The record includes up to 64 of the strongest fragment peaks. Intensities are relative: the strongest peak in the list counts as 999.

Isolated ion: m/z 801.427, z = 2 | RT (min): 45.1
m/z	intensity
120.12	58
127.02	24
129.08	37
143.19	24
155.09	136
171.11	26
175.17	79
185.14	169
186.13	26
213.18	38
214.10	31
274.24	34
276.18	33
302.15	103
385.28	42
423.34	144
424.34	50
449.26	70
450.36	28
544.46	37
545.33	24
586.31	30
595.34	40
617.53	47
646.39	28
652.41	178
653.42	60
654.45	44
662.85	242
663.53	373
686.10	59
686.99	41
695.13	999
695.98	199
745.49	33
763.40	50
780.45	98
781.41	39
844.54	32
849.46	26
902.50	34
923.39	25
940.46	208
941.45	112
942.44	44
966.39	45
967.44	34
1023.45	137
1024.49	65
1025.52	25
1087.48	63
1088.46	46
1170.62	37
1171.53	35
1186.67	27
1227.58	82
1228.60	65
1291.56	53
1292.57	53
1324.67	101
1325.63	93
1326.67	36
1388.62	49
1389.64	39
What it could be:
#1 AVASSGGDIVELNTIR - moderate
Observed mass: 1600.839 Da
Annotation: {"175.17": "y_1 +R", "745.49": "y_6", "844.54": "y_7 +V", "1186.67": "y_11", "171.11": "b_2 +AV", "940.46": "y_8-NH3", "143.19": "a_2", "941.45": "y_8-NH3 iso1"}

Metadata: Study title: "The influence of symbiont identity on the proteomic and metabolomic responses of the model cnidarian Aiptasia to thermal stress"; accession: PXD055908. This one is from Exaiptasia diaphana. Recorded for this sample: material: host tissue fraction (symbionts removed). Proteins were proteolysed with trypsin. Which instrument and fragmentation? Orbitrap Fusion Lumos and HCD. Fragment m/z values are accurate only to about 0.5.